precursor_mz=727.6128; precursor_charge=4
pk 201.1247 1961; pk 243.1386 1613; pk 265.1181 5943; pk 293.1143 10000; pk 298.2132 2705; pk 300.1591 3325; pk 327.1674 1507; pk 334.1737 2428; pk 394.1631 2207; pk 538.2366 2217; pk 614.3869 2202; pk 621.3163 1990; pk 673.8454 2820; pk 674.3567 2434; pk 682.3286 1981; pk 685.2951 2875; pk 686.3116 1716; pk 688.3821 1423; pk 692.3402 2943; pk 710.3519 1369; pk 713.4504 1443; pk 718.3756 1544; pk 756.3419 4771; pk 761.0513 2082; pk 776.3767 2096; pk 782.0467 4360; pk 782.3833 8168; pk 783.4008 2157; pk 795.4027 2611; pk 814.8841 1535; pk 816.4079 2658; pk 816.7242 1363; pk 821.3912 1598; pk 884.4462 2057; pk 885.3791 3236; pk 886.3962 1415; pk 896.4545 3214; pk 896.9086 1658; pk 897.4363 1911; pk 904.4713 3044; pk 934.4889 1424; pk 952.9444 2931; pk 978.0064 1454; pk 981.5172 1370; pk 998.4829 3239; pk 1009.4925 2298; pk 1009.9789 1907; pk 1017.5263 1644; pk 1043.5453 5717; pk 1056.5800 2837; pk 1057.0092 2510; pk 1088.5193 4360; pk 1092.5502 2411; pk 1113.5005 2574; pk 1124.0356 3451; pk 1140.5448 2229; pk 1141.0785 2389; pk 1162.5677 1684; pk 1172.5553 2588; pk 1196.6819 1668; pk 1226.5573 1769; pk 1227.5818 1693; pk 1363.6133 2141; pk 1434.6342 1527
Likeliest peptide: GIYETPAGTILYH(+57.02)AHLDIEAFTM(+15.99)DR
Estimated probability: 50%
Next best: GIYETPAGTILYHAH(+57.02)LDIEAFTM(+15.99)DR [20%]
The doubt is over which residue is modified.
Observed mass: 2906.422 Da
Explained peaks (first sequence): y4 538.2366, y5 685.2951, y6 756.3419, y7 885.3791, y9 1113.5005, y10 1226.5573, y11 1363.6133, y11++ 682.3286, y13++ 814.8841, y15++ 952.9444, y16++ 1009.4925, y18++ 1088.5193, y19++ 1124.0356, y20++ 1172.5553, y20+++ 782.0467, b3 334.1737, y10-CH4SO 1162.5677, TPAG internal 327.1674, y20+++ isotope 782.3833

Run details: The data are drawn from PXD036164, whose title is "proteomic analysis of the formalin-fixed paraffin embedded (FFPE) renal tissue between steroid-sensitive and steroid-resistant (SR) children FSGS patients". Derived from Homo sapiens. Sample conditions: material: kidney biopsy, formalin-fixed paraffin-embedded; clinical group: focal segmental glomerulosclerosis (children). Enzyme used for proteolysis: trypsin. The spectra come from Q Exactive HF, and fragmentation was by HCD.